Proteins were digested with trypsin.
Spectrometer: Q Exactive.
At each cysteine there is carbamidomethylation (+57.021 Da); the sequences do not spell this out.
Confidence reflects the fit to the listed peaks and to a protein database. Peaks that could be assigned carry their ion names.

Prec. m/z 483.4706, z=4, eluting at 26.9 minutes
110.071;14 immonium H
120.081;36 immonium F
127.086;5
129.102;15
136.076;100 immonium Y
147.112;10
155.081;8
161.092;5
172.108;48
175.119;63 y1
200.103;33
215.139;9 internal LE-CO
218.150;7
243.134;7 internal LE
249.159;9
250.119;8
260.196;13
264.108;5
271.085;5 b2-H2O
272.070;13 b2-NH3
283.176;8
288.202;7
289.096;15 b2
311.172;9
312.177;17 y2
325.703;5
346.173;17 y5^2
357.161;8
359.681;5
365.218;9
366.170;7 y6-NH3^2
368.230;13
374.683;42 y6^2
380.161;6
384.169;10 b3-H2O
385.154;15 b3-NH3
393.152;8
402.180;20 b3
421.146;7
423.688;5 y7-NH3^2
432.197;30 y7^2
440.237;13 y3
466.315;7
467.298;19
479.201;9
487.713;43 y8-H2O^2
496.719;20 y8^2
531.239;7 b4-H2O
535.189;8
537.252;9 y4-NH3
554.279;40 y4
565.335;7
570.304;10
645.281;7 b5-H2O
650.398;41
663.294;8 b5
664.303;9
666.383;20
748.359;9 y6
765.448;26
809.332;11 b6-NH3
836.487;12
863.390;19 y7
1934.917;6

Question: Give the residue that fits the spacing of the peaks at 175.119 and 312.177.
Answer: Peak-to-peak difference 137.058; matches histidine (H), residue mass 137.059.

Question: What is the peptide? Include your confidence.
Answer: QCIFNYLEN(+0.98)GHNQHR
Reliability: 99%

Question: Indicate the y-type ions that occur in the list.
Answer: y1, y2, y3, y4, y5, y6, y7 and y8.

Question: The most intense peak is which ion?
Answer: The ion immonium Y accounts for m/z 136.076: the immonium ion of tyrosine.

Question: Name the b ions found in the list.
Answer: b2, b3 and b5.

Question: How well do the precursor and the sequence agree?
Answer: By calculation the m/z is 483.4708, which means an error of -0.4 ppm.